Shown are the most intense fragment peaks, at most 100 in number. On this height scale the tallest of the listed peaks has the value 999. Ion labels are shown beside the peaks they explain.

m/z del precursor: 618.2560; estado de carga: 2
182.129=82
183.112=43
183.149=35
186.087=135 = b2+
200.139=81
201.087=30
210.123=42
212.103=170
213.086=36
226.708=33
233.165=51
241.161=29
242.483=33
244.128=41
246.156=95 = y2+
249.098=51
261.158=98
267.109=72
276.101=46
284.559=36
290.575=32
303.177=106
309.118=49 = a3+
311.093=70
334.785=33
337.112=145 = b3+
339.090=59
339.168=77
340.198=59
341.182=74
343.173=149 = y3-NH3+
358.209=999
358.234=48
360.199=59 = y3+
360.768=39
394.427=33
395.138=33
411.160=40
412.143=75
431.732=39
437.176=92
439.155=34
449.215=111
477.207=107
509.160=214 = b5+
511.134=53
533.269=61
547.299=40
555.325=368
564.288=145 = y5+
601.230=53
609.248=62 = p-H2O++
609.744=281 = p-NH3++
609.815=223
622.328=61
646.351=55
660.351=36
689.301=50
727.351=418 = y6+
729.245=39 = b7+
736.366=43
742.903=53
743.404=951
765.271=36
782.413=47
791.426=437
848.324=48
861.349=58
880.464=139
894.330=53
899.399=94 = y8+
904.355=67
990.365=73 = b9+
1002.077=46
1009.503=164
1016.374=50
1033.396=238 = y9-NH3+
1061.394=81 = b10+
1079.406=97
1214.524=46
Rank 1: NAEGDYGFNAR with a sodium ion in place of a proton (+21.982 Da); the site is not settled
Conf.: 90%
Taxon: Chlorobaculum tepidum | Measured neutral mass: 1234.497 Da

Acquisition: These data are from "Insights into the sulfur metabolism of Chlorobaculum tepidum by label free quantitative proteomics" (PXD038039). The sample originates from Chlorobaculum tepidum TLS. Experimental condition: material: whole cell lysate; time: 40 hours post incubation. The peptides result from digestion with trypsin. Ions fragmented via HCD.